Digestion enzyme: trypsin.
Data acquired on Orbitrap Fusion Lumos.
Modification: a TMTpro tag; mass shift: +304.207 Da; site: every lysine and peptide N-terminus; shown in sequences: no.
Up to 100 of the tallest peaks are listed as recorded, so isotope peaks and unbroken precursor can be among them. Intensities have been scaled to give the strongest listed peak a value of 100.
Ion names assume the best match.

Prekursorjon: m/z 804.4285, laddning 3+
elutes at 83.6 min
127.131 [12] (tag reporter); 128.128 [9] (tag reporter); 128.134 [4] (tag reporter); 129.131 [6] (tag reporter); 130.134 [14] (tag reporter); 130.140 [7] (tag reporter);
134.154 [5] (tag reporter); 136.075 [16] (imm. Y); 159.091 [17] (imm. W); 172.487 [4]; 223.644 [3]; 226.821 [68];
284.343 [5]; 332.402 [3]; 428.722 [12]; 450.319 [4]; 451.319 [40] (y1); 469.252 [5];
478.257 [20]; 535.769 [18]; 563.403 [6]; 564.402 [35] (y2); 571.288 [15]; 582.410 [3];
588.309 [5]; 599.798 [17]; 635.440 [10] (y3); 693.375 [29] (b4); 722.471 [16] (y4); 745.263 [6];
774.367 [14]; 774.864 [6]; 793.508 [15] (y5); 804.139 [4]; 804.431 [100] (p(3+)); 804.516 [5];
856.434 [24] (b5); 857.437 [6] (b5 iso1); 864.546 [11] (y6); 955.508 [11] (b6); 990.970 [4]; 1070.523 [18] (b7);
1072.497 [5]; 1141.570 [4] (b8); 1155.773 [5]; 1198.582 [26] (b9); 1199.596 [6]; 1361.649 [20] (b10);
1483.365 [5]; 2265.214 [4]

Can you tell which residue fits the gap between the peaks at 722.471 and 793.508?
Here the gap is 71.037, a match for alanine (A) with its residue mass of 71.037.

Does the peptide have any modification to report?
None to report.

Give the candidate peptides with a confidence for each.
TTADYVDAGYWAASAIK
How sure: almost certain

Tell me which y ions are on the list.
y1, y2, y3, y4, y5 and y6.